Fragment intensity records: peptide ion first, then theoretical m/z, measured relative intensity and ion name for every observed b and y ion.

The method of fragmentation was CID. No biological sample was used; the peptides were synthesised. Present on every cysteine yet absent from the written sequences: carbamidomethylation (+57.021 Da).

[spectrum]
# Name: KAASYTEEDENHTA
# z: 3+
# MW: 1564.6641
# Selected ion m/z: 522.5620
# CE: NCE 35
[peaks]
271.176 : 8 [b3]
311.663 : 15 [b6^2+]
328.162 : 11 [y3]
358.208 : 16 [b4]
376.185 : 19 [b7^2+]
408.162 : 37 [y7^2+]
440.706 : 96 [b8^2+]
442.204 : 65 [y4]
472.683 : 39 [y8^2+]
498.219 : 100 [b9^2+]
562.741 : 21 [b10^2+]
571.247 : 35 [y5]
619.762 : 20 [b11^2+]
622.320 : 29 [b6]
648.255 : 16 [y11^2+]
683.773 : 6 [y12^2+]
686.274 : 53 [y6]
688.292 : 20 [b12^2+]
719.292 : 9 [y13^2+]
738.815 : 31 [b13^2+]
751.362 : 28 [b7]
815.317 : 27 [y7]
880.405 : 16 [b8]
944.359 : 4 [y8]
995.432 : 5 [b9]
1045.407 : 3 [y9]

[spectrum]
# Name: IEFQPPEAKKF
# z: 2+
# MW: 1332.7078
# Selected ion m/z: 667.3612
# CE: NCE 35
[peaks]
243.134 : 19 [b2]
294.181 : 7 [y2]
360.208 : 1 [y6^2+]
390.202 : 8 [b3]
408.734 : 5 [y7^2+]
422.276 : 3 [y3]
472.764 : 1 [y8^2+]
493.313 : 7 [y4]
518.261 : 13 [b4]
546.298 : 26 [y9^2+]
584.822 : 39 [b10^2+]
615.314 : 4 [b5]
622.356 : 10 [y5]
712.366 : 1 [b6]
719.409 : 6 [y6]
816.461 : 100 [y7]
841.409 : 4 [b7]
912.446 : 7 [b8]
944.520 : 2 [y8]
1040.541 : 7 [b9]
1091.588 : 8 [y9]
1168.636 : 3 [b10]
1220.631 : 1 [y10]

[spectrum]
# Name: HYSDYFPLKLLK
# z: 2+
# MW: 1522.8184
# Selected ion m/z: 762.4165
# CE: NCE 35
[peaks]
260.197 : 4 [y2]
301.130 : 56 [b2]
356.260 : 1 [y6^2+]
373.281 : 9 [y3]
388.162 : 2 [b3]
407.164 : 1 [b6^2+]
455.690 : 2 [b7^2+]
501.376 : 5 [y4]
503.188 : 24 [b4]
511.326 : 1 [y8^2+]
512.232 : 1 [b8^2+]
568.839 : 2 [y9^2+]
576.280 : 3 [b9^2+]
612.355 : 4 [y10^2+]
614.460 : 5 [y5]
632.822 : 26 [b10^2+]
666.252 : 18 [b5]
689.364 : 35 [b11^2+]
693.887 : 27 [y11^2+]
711.513 : 32 [y6]
813.320 : 49 [b6]
858.581 : 20 [y7]
910.373 : 3 [b7]
1021.644 : 34 [y8]
1023.457 : 20 [b8]
1136.671 : 18 [y9]
1151.552 : 15 [b9]
1223.703 : 100 [y10]
1264.636 : 7 [b10]
1377.720 : 8 [b11]
1386.767 : 20 [y11]

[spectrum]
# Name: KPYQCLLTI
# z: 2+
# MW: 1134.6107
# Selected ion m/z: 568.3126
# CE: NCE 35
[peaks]
226.155 : 5 [b2]
233.150 : 47 [y2]
259.142 : 1 [b4^2+]
339.157 : 1 [b5^2+]
346.234 : 4 [y3]
389.218 : 4 [b3]
395.699 : 1 [b6^2+]
452.241 : 4 [b7^2+]
459.318 : 1 [y4]
502.765 : 61 [b8^2+]
517.277 : 7 [b4]
619.348 : 6 [y5]
677.308 : 3 [b5]
747.407 : 2 [y6]
790.392 : 17 [b6]
903.476 : 100 [b7]
910.470 : 5 [y7]
1004.523 : 26 [b8]
1007.523 : 1 [y8]

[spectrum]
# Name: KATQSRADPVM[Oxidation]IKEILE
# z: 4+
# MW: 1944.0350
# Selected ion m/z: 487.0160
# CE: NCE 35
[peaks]
148.060 : 53 [y1]
151.097 : 1 [b3^2+]
200.139 : 1 [b2]
215.126 : 2 [b4^2+]
224.798 : 2 [b6^3+]
261.145 : 19 [y2]
286.819 : 1 [b8^3+]
301.187 : 1 [b3]
316.187 : 1 [y5^2+]
319.170 : 2 [b9^3+]
336.693 : 1 [b6^2+]
352.193 : 15 [b10^3+]
372.212 : 4 [b7^2+]
372.729 : 6 [y6^2+]
374.229 : 7 [y3]
401.205 : 98 [b11^3+]
429.725 : 33 [b8^2+]
438.899 : 14 [b12^3+]
446.246 : 52 [y7^2+]
477.262 : 4 [y12^3+]
478.251 : 56 [b9^2+]
495.781 : 1 [y8^2+]
503.271 : 4 [y4]
506.273 : 1 [y13^3+]
516.278 : 4 [b5]
524.612 : 11 [b14^3+]
527.786 : 65 [b10^2+]
544.307 : 3 [y9^2+]
606.321 : 12 [y16^3+]
631.366 : 15 [y5]
637.339 : 4 [y11^2+]
657.845 : 100 [b12^2+]
672.379 : 3 [b6]
715.390 : 1 [y12^2+]
721.893 : 8 [b13^2+]
743.416 : 2 [b7]
744.450 : 35 [y6]
786.414 : 4 [b14^2+]
858.443 : 2 [b8]
873.459 : 3 [y15^2+]
891.486 : 22 [y7]
899.498 : 1 [b16^2+]
990.554 : 1 [y8]
1054.564 : 1 [b10]
1087.607 : 1 [y9]
1201.599 : 1 [b11]

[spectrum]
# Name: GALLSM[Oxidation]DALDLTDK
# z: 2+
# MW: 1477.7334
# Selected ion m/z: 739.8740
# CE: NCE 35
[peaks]
242.150 : 11 [b3]
262.140 : 8 [y2]
355.234 : 12 [b4]
363.187 : 20 [y3]
388.213 : 1 [y7^2+]
442.266 : 7 [b5]
445.727 : 2 [y8^2+]
476.271 : 22 [y4]
519.245 : 7 [y9^2+]
562.761 : 5 [y10^2+]
589.301 : 12 [b6]
591.298 : 49 [y5]
619.303 : 41 [y11^2+]
675.845 : 58 [y12^2+]
704.328 : 35 [b7]
704.383 : 35 [y6]
711.363 : 47 [y13^2+]
775.365 : 22 [b8]
775.420 : 22 [y7]
888.450 : 25 [b9]
890.447 : 25 [y8]
1003.477 : 21 [b10]
1037.482 : 28 [y9]
1116.561 : 24 [b11]
1124.514 : 100 [y10]
1217.608 : 12 [b12]
1237.598 : 19 [y11]
1332.635 : 6 [b13]
1350.682 : 1 [y12]

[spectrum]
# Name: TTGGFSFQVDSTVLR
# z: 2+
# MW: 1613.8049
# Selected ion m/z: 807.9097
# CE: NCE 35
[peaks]
260.124 : 1 [b3]
288.203 : 12 [y2]
317.146 : 1 [b4]
387.271 : 8 [y3]
395.227 : 1 [y7^2+]
459.256 : 2 [y8^2+]
464.214 : 9 [b5]
488.319 : 12 [y4]
532.790 : 4 [y9^2+]
551.246 : 4 [b6]
575.351 : 30 [y5]
576.306 : 7 [y10^2+]
649.841 : 7 [y11^2+]
678.351 : 8 [y12^2+]
690.378 : 73 [y6]
698.314 : 14 [b7]
706.862 : 41 [y13^2+]
757.386 : 9 [y14^2+]
789.446 : 100 [y7]
826.373 : 8 [b8]
917.505 : 70 [y8]
925.441 : 17 [b9]
1040.468 : 16 [b10]
1064.573 : 55 [y9]
1127.500 : 5 [b11]
1151.605 : 81 [y10]
1228.548 : 6 [b12]
1298.674 : 9 [y11]
1327.616 : 6 [b13]
1355.695 : 5 [y12]
1412.717 : 9 [y13]
1440.701 : 7 [b14]
1513.765 : 1 [y14]

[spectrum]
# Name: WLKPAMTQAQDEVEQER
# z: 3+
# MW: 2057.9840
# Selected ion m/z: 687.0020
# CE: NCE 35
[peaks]
263.163 : 1 [b4^2+]
281.135 : 1 [y4^2+]
300.171 : 18 [b2]
304.162 : 15 [y2]
330.669 : 3 [y5^2+]
364.202 : 1 [b6^2+]
395.190 : 1 [y6^2+]
414.725 : 7 [b7^2+]
428.266 : 23 [b3]
432.220 : 41 [y3]
452.704 : 7 [y7^2+]
478.755 : 21 [b8^2+]
514.273 : 35 [b9^2+]
516.733 : 14 [y8^2+]
525.318 : 2 [b4]
552.252 : 30 [y9^2+]
561.263 : 100 [y4]
578.303 : 40 [b10^2+]
596.355 : 5 [b5]
616.281 : 16 [y10^2+]
635.816 : 60 [b11^2+]
660.331 : 61 [y5]
666.805 : 28 [y11^2+]
700.337 : 13 [b12^2+]
727.396 : 20 [b6]
732.325 : 6 [y12^2+]
749.872 : 32 [b13^2+]
767.844 : 1 [y13^2+]
789.374 : 42 [y6]
814.393 : 30 [b14^2+]
816.370 : 53 [y14^2+]
828.444 : 19 [b7]
878.422 : 16 [b15^2+]
880.418 : 47 [y15^2+]
904.401 : 99 [y7]
936.960 : 3 [y16^2+]
942.943 : 25 [b16^2+]
956.502 : 29 [b8]
1027.539 : 33 [b9]
1032.459 : 45 [y8]
1103.496 : 24 [y9]
1155.598 : 4 [b10]
1231.555 : 2 [y10]
1270.625 : 3 [b11]
1332.603 : 1 [y11]
1399.667 : 1 [b12]
1498.736 : 1 [b13]
1627.778 : 1 [b14]

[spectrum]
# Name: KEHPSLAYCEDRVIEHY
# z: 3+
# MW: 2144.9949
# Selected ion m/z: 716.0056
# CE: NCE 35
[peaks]
258.145 : 8 [b2]
281.137 : 1 [y4^2+]
290.148 : 1 [b5^2+]
319.140 : 8 [y2]
346.690 : 1 [b6^2+]
382.208 : 2 [b7^2+]
395.204 : 10 [b3]
448.183 : 6 [y3]
463.740 : 1 [b8^2+]
466.235 : 5 [y7^2+]
492.257 : 6 [b4]
543.755 : 8 [b9^2+]
579.289 : 1 [b5]
608.277 : 5 [b10^2+]
692.304 : 26 [y10^2+]
692.373 : 26 [b6]
727.822 : 2 [y11^2+]
763.410 : 4 [b7]
784.364 : 6 [y12^2+]
793.375 : 13 [b13^2+]
816.436 : 3 [y6]
827.880 : 10 [y13^2+]
876.406 : 100 [y14^2+]
914.438 : 70 [b15^2+]
926.473 : 2 [b8]
931.463 : 4 [y7]
944.936 : 36 [y15^2+]
982.968 : 23 [b16^2+]
1009.457 : 37 [y16^2+]
1060.506 : 1 [y8]
1086.504 : 1 [b9]
1215.546 : 2 [b10]
1220.536 : 2 [y9]
1330.573 : 1 [b11]
1383.600 : 1 [y10]
1454.637 : 1 [y11]
1567.721 : 1 [y12]
1654.753 : 1 [y13]
1751.806 : 1 [y14]

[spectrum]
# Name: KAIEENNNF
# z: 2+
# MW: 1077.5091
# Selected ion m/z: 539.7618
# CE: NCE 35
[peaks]
166.086 : 12 [y1]
200.139 : 2 [b2]
280.129 : 9 [y2]
286.158 : 1 [b5^2+]
313.223 : 17 [b3]
343.179 : 1 [b6^2+]
394.172 : 4 [y3]
400.201 : 3 [b7^2+]
442.266 : 16 [b4]
457.222 : 100 [b8^2+]
571.309 : 16 [b5]
637.258 : 9 [y5]
685.352 : 6 [b6]
766.300 : 16 [y6]
799.394 : 20 [b7]
879.384 : 5 [y7]
913.437 : 37 [b8]
950.421 : 3 [y8]

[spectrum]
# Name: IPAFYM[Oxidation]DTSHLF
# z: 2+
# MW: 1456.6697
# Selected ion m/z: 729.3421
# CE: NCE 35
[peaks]
211.144 : 2 [b2]
279.170 : 3 [y2]
282.181 : 3 [b3]
360.172 : 1 [y6^2+]
416.229 : 6 [y3]
429.250 : 4 [b4]
503.261 : 3 [y4]
515.221 : 2 [y8^2+]
588.755 : 2 [y9^2+]
590.261 : 100 [b10^2+]
592.313 : 6 [b5]
604.309 : 10 [y5]
624.274 : 4 [y10^2+]
646.803 : 88 [b11^2+]
672.800 : 99 [y11^2+]
719.336 : 7 [y6]
739.348 : 1 [b6]
854.375 : 12 [b7]
866.371 : 9 [y7]
955.423 : 2 [b8]
1029.435 : 15 [y8]
1042.455 : 5 [b9]
1176.503 : 11 [y9]
1179.514 : 12 [b10]
1247.540 : 12 [y10]
1292.598 : 1 [b11]
1344.593 : 2 [y11]

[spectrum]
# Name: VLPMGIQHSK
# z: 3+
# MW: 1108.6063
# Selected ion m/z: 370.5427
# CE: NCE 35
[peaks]
147.113 : 1 [y1]
186.106 : 12 [y3^2+]
213.160 : 100 [b2]
234.145 : 1 [y2]
250.135 : 1 [y4^2+]
310.213 : 1 [b3]
335.188 : 2 [y6^2+]
371.204 : 1 [y3]
400.708 : 2 [y7^2+]
438.742 : 1 [b8^2+]
441.253 : 5 [b4]
482.258 : 1 [b9^2+]
498.274 : 1 [b5]
499.262 : 1 [y4]
505.776 : 14 [y9^2+]
611.359 : 1 [b6]
612.346 : 1 [y5]
669.368 : 3 [y6]
739.417 : 1 [b7]
800.408 : 1 [y7]